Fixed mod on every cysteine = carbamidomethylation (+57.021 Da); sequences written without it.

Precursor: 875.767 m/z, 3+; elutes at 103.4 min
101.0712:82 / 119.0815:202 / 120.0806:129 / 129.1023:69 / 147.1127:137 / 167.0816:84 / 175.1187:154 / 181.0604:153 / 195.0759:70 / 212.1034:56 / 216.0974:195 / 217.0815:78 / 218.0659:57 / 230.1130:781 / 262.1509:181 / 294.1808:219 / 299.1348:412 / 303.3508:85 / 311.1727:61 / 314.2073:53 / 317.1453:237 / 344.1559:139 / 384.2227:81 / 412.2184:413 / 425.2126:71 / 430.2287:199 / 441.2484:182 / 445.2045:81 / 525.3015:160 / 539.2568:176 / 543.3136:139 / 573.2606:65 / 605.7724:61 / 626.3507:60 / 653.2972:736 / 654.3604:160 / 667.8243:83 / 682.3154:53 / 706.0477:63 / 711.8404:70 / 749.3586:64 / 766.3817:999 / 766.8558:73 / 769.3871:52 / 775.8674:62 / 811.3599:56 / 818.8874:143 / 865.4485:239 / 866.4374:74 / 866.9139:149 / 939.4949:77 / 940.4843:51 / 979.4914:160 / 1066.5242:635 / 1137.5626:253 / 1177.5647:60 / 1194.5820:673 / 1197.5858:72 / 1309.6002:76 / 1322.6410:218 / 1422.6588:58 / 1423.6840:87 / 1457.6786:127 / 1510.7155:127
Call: TQSILTQSQQSTQGASNVLNNYSR
Confidence in the match: firm, 99%
Mods: none
Formula: C107H177N35O42
Cleavages seen: 18 of 23
Observed mass: 2624.279 Da
Annotated peaks: 101.0712: imm(Q) | 175.1187: y_1 | 212.1034: b_2-H2O | 216.0974: internal QS | 230.1130: b_2 | 262.1509: y_2 | 299.1348: b_3-H2O | 314.2073: internal SIL | 317.1453: b_3 | 344.1559: internal QSQ | 412.2184: b_4-H2O | 425.2126: y_3 | 430.2287: b_4 | 445.2045: internal TQSQ | 525.3015: b_5-H2O | 539.2568: y_4 | 543.3136: b_5 | 626.3507: b_6-H2O | 653.2972: y_5 | 749.3586: y_6-NH3 | 766.3817: y_6 | 865.4485: y_7 | 979.4914: y_8 | 1066.5242: y_9 | 1137.5626: y_10 | 1177.5647: y_11-NH3 | 1194.5820: y_11 | 1322.6410: y_12 | 1423.6840: y_13 | 1510.7155: y_14

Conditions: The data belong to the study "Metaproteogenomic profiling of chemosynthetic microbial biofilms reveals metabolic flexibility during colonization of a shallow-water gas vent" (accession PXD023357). Sample conditions: organism: microbial mat metagenome (Epsilon- and Gammaproteobacteria); material: filamentous microbial biofilm; setting: shallow-water marine gas vent, about 3 m depth; extract: total protein, Laemmli buffer and urea, in-gel trypsin digest; method: label-free nanoLC-MS/MS, C18, Q Exactive HF, data-dependent acquisition. Proteolytic enzyme: trypsin.